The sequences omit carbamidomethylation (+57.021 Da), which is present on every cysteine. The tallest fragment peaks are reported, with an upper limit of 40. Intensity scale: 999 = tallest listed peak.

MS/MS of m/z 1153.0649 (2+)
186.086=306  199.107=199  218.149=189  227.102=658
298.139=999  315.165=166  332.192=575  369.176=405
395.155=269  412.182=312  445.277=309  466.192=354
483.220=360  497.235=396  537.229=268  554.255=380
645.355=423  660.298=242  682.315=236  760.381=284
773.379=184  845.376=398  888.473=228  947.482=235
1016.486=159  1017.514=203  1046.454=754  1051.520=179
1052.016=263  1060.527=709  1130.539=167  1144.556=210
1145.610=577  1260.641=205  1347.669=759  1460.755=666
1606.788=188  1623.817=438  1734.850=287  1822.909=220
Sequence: ANPEAAQYISDKEKDAELNAK, probability 99%
Modified residues: none
Mass error: -3.5 ppm
Explained intensity: 92%
Cleavages seen: 16 of 20
Protein: Periplasmic chaperone PpiD (Fjoh_1415, A5FK18)
Location: 139-159
Measured neutral mass: 2304.115 Da
Residues whose order the peaks leave open: A1-N2, P3-E4, A16-E17, A20-K21
Annotation:
298.139: internal-PEA
1347.669: y(12)
1060.527: y(19)++
1460.755: y(13)
227.102: internal-PE
1145.610: y(10)
332.192: y(3)
1623.817: y(14)
645.355: y(6)
369.176: internal-PEAA
845.376: b(8)
497.235: internal-PEAAQ
554.255: b(6)
483.220: b(5)
466.192: b(5)-NH3
412.182: b(4)
445.277: y(4)
186.086: b(2)
1734.850: y(15)-NH3
760.381: y(7)
395.155: b(4)-NH3
537.229: b(6)-NH3
1052.016: y(19)-NH3++
660.298: internal-PEAAQY
682.315: b(7)
947.482: y(17)++
888.473: y(8)
1822.909: y(16)
1144.556: precursor-NH3++
1260.641: y(11)
1017.514: y(9)
199.107: internal-PE-CO
218.149: y(2)
1606.788: y(14)-NH3
773.379: b(14)++
1051.520: y(19)-H2O++
315.165: y(3)-NH3

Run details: Sampled organism(s): Flavobacterium johnsoniae UW101. Recorded for this sample: strain: UW101; extract: SDS-PAGE gel bands, trypsin digest. Proteins were subjected to digestion with trypsin. MS/MS acquired on Orbitrap Fusion Lumos.